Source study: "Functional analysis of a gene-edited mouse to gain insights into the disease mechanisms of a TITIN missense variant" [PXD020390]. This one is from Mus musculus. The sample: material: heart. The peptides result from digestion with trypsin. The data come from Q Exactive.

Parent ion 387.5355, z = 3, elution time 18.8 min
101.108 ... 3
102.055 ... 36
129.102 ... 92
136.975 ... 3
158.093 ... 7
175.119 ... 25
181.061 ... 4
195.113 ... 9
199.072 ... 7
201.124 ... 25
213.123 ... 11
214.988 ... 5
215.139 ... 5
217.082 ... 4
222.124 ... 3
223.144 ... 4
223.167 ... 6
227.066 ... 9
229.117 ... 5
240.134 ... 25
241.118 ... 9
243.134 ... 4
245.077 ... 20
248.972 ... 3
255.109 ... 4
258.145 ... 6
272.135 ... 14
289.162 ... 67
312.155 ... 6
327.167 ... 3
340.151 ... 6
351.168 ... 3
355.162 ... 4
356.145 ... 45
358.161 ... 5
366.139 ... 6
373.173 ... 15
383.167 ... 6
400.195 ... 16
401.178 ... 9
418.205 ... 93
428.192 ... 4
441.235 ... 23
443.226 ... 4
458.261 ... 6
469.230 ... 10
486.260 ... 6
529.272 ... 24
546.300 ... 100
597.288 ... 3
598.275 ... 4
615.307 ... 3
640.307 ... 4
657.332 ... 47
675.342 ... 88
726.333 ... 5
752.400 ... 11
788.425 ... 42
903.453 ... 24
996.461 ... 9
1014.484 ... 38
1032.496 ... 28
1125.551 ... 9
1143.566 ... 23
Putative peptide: KEDIEKENR
P(correct): 0.99
Modifications: none
Calculated mass: 1159.5833 Da
Share of listed intensity explained: 77%
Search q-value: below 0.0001
Precursor neutral mass: 1159.585 Da
Order taken from the database: none
Peak assignments: 546.300 -> y4; 418.205 -> y3; 675.342 -> y5; 289.162 -> y2; 657.332 -> y5-H2O; 356.145 -> b3-NH3; 788.425 -> y6; 1014.484 -> y8-H2O; 102.055 -> Imm-E; 1032.496 -> y8; 240.134 -> b2-H2O; 175.119 -> y1; 201.124 -> internal-DI-CO; 903.453 -> y7; 529.272 -> y4-NH3; 245.077 -> internal-ED; 400.195 -> y3-H2O; 373.173 -> b3; 272.135 -> y2-NH3; 469.230 -> b4-NH3; 401.178 -> y3-NH3; 227.066 -> internal-ED-H2O; 241.118 -> b2-NH3; 158.093 -> y1-NH3; 258.145 -> b2; 486.260 -> b4; 340.151 -> internal-EDI-H2O; 458.261 -> a4; 358.161 -> internal-EDI; 229.117 -> internal-DI; 215.139 -> internal-IE-CO; 355.162 -> b3-H2O; 598.275 -> b5-NH3; 217.082 -> internal-ED-CO; 443.226 -> y7-H2O^2+; 243.134 -> internal-IE; 101.108 -> a1; 597.288 -> b5-H2O